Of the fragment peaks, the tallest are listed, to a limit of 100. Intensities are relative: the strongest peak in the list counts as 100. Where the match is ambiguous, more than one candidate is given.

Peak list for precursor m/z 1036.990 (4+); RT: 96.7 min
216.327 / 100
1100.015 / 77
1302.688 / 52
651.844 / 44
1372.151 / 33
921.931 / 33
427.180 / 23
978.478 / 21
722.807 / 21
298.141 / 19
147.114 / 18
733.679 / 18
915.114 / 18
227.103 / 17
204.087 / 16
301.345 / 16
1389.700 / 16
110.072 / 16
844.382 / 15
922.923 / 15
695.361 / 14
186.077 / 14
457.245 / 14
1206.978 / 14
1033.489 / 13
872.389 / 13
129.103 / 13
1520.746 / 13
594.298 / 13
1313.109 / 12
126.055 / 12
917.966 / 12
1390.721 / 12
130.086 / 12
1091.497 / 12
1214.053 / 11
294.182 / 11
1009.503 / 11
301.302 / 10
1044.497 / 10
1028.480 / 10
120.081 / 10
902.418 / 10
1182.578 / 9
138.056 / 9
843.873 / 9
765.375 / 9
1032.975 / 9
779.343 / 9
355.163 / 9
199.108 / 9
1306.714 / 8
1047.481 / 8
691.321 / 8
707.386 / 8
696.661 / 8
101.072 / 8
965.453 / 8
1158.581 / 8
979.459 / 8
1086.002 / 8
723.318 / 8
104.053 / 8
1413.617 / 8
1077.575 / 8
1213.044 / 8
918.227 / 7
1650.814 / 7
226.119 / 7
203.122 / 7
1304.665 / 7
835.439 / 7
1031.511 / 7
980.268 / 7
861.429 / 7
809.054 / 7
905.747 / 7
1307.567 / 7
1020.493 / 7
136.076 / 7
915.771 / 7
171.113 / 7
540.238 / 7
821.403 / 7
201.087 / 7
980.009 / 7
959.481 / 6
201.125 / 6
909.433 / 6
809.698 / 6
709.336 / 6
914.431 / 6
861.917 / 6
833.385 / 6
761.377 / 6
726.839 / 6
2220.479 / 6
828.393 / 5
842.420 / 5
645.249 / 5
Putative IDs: {"STVHDQEHIMEHLEGVIDQPEAEMSPQELQLHYFK": 0.99}
Molecular formula: C181H274N48O60S2; Calculated mass: 4143.9306 Da; Intensity explained: 53%; Neutral mass: 4143.931 Da
Marked peaks: y1 = 147.114, y2 = 294.182, y3 = 457.245, y4 = 594.298, y5 = 707.386, y6 = 835.439, y8 = 1077.575, y10 = 1302.688, y10^2+ = 651.844, y11 = 1389.700, y11^2+ = 695.361, y12 = 1520.746, y26^3+ = 1033.489, b5 = 540.238, b9 = 1047.481, b11 = 1307.567, b12^2+ = 722.807, b14^2+ = 843.873, b15^2+ = 872.389, b16^2+ = 921.931, b17^2+ = 978.478, b19^2+ = 1100.015, b19^3+ = 733.679, b21^2+ = 1213.044, b21^3+ = 809.054, b23^2+ = 1313.109, y1-H2O = 129.103, y1-NH3 = 130.086, y16-NH3^2+ = 965.453, b7-H2O = 779.343, b19-NH3^2+ = 1091.497, b25-NH3^2+ = 1413.617, internal-PE-CO = 199.108, internal-EA = 201.087, internal-TV = 201.125, internal-QP = 226.119, internal-PE = 227.103, internal-PEA = 298.141, internal-QPE = 355.163, internal-PEAE = 427.180, Imm-Q = 101.072, Imm-M = 104.053, Imm-H = 110.072, Imm-F = 120.081, Imm-Y = 136.076

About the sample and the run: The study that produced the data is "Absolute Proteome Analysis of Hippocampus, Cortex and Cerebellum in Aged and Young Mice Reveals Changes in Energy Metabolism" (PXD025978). The biological source of the sample is Mus musculus. The sample: strain: C57BL/10J; extract: SDS lysate, MED FASP LysC and trypsin digest. The peptides come from proteins digested with trypsin. Setup: Q Exactive HF, HCD.